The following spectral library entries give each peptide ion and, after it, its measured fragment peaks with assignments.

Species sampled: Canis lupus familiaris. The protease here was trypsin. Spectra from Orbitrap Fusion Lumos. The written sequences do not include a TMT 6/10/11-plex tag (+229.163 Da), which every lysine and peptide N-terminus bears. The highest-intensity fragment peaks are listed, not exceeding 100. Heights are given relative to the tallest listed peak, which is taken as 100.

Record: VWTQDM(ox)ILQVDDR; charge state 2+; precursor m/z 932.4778
109.630 5
110.568 5
122.759 6
141.486 7
144.182 8
151.032 6
155.391 8
160.132 7
172.616 7
175.119 53 y1
176.607 8
206.105 8
230.170 85 tag ion
272.995 8
290.146 49 y2
301.244 37 a1
323.076 8
329.238 43 b1
334.867 7
335.023 7
350.653 9
376.277 13
428.733 8
504.245 9 y4
511.341 8
515.318 16 b2
686.310 10
814.446 12
859.451 33 b5
900.982 100
941.508 15 y8-64
1472.729 27
1579.268 10
1642.821 11
1645.837 10
1736.535 11
Match confidence: 0.99

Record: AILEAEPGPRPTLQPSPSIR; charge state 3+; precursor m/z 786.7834
100.227 2
101.235 2
102.055 2 imm E
102.435 2
110.071 2
111.726 3
112.087 3 imm R-17
114.659 2
116.070 3
117.907 2
134.102 2
155.082 4
157.097 4
171.777 3
173.150 4
175.119 26 y1
185.092 7
186.152 3
188.160 3
193.276 3
199.108 4
201.123 3
210.987 3
212.139 4
213.087 4
230.170 57 tag ion
237.135 5
248.181 6
271.177 5 y2-17
272.787 4
273.213 14 a1
274.860 3
294.156 4
301.208 35 b1
376.277 15
384.216 3
386.297 6 a2
391.210 13
408.236 4 internal-PGPR
414.293 32 b2
455.263 14 y4-17
472.291 7 y4
488.311 4
504.334 6
527.377 18 b3
588.421 4
628.425 4 a4
632.868 7
639.349 4 y6-17
656.371 12 y6
656.423 34 b4
675.397 6
697.897 4
700.355 4
715.907 5
727.458 22 b5
743.418 9 y14-17^2
744.979 4
751.929 45 y14^2
773.445 5
774.470 4
777.118 4
778.452 4
781.448 6
784.436 6 y7
823.961 4
828.507 10 a6
838.495 10 b6-18
847.479 5
851.990 9 b14^2
856.502 38 b6
897.521 4 y8
930.536 4
940.456 4
1014.576 4
1022.571 4
1030.079 6
1030.580 16
1081.618 5
1095.621 21 y10
1301.763 4
1352.882 4
1389.783 4
1486.833 25
1503.853 100
1703.962 23
1832.988 6
1888.070 9
1946.066 8
2130.187 9
2186.226 5
2201.216 8
2205.236 61
Match confidence: 0.99